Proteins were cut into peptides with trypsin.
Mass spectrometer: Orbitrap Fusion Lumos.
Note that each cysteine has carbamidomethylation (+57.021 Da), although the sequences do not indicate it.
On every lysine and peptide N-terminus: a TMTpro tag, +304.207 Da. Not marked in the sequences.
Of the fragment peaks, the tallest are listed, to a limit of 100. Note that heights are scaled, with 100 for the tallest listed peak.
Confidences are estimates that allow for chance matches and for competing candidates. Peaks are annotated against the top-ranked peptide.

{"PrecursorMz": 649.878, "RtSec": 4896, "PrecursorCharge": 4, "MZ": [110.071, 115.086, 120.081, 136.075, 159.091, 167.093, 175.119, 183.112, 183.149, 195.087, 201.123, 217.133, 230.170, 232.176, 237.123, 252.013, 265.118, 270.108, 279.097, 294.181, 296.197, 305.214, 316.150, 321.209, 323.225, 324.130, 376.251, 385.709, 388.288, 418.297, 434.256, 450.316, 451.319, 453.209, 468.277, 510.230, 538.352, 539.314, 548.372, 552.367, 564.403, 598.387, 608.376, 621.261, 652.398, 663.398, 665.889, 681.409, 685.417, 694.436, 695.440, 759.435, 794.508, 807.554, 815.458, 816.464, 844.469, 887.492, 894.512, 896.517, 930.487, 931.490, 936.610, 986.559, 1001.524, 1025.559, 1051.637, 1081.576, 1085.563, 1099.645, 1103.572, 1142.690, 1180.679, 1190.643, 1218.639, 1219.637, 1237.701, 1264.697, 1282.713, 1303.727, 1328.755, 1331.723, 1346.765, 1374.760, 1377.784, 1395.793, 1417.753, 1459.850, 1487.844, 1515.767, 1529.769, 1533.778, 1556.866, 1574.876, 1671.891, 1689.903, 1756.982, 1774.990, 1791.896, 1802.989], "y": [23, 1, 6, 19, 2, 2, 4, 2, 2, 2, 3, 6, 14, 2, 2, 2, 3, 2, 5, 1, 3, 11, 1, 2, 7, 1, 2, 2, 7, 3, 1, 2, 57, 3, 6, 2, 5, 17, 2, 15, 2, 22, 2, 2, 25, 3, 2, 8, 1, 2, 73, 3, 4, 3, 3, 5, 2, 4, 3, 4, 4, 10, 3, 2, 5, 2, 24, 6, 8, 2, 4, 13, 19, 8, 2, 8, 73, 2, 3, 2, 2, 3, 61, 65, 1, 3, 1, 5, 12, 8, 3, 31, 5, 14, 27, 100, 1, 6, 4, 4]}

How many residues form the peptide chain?
Length: 15 residues.

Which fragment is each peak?
  451.319 y1+ +K
  598.387 y2+ +F
  695.440 y3+ +P
  794.508 y4+ +V
  930.487 y14++
  936.610 b3+ +KAQ
  1051.637 b4+ +D
  1180.679 b5+ +E
  1237.701 b6+ +G
  1374.760 b7+ +H
  1487.844 b8+ +L
  1574.876 b9+ +S
  1689.903 b10+ +D
  1802.989 b11+ +I
  1556.866 b9-H2O+
  1671.891 b10-H2O+
  1346.765 a7+
  1459.850 a8+
  1774.990 a11+
  167.093 internal-GH-CO
  183.112 internal-LS-H2O
  195.087 internal-GH
  201.123 internal-LS
  316.150 internal-LSD
  324.130 internal-EGH
  453.209 internal-HLSD
  110.071 Imm-H
  120.081 Imm-F
  305.214 whole tag

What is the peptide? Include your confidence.
KAQDEGHLSDIVPFK [99%]
Likely interfering peptide: YALYDATYETK, charge 3, m/z 649.35; its peaks: b2+ 539.314, y2+ 552.367, b3+ 652.398, y3+ 681.409, b4+ 815.458, y4+ 844.469, b6+ 1001.524